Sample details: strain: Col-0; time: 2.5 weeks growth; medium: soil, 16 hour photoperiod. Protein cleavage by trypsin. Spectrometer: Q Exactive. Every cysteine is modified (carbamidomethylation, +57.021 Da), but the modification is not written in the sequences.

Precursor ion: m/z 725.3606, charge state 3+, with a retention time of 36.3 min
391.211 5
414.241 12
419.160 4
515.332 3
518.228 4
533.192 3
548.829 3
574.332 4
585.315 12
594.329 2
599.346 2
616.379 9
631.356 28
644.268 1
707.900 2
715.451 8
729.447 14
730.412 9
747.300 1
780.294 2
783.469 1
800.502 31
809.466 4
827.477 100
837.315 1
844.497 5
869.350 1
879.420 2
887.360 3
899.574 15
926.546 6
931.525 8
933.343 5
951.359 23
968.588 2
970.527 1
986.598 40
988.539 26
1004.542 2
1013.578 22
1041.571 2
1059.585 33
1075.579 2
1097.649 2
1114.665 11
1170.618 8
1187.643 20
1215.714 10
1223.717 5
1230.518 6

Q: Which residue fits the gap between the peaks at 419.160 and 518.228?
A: Taking the difference yields 99.068, in agreement with valine (V), residue mass 99.068.

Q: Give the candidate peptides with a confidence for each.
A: GM[+15.9949]DVVDM[+15.9949]GNPLSVPVGGATLGR [firm]

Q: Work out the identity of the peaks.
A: y9 (827.477), y7 (631.356), b9 (951.359), y11 (1013.578), y9 2+ (414.241), b12-H2O (1230.518), y10 (926.546), y13 (1223.717), b9-H2O (933.343), b4 (419.160), y9-H2O (809.466), b5 (518.228), y6 (574.332), b9-CH4SO (887.360), b7 (780.294), b8 (837.315)

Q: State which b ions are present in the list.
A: b4, b5, b7, b8 and b9.